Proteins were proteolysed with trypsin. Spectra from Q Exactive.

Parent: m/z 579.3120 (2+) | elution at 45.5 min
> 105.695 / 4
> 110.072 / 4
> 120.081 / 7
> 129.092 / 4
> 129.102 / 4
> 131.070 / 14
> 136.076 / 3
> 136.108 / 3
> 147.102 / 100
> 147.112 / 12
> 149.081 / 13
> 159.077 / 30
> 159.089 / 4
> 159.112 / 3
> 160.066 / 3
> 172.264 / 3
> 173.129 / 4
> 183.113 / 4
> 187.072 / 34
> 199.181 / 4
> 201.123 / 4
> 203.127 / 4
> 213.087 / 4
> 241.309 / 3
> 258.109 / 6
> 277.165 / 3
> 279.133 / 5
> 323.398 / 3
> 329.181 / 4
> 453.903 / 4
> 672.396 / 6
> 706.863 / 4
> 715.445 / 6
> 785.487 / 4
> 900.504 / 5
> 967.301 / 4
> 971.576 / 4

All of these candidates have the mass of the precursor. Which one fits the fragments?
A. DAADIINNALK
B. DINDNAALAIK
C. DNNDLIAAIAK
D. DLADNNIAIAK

The peptide is DAADIINNALK (A). Matched b and y ion counts: 6 for A, 1 for B, 1 for C and 1 for D.

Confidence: near certain, 99%
Interpreted peaks: y1 147.112, y6 672.396, y7 785.487, y8 900.504, b2 187.072, b3 258.109, y1-H2O 129.102, a2 159.077